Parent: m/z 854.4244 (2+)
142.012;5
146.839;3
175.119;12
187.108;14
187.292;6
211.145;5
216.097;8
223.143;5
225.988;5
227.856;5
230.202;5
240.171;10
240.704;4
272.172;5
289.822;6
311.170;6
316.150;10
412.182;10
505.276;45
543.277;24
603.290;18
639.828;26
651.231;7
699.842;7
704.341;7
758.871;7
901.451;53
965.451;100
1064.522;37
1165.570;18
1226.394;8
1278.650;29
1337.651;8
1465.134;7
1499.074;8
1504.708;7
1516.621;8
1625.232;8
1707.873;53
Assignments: {"y1+": 175.119, "a2+": 187.108, "internal TN": 216.097, "y2+": 272.172, "b3+": 316.150, "b4-H2O+": 412.182, "b5+": 543.277, "y5+": 603.290, "y12++": 639.828, "y6+": 704.341, "y9-CH4SO+": 901.451, "y9+": 965.451, "y10+": 1064.522, "y11+": 1165.570, "y12+": 1278.650}
Candidate sequences: {"DVTNLTVGGFTPM[Oxidation]SPR": "99%"}
Precursor error: +2.6 ppm | Share of listed intensity explained: 61% | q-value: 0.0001 | Protein's organism: Mus musculus | Measured neutral mass: 1706.834 Da

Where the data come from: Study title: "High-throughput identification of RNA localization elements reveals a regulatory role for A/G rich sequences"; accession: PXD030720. Species: Mus musculus. Sample conditions: material: RNA pull-down eluate from differentiated neuronal cell lysate; extract: desthiobiotinylated RNA affinity purification. enzyme=trypsin. Run on Q Exactive HF. Fragment peaks have been charge-reduced to 1+ wherever their charge could be determined.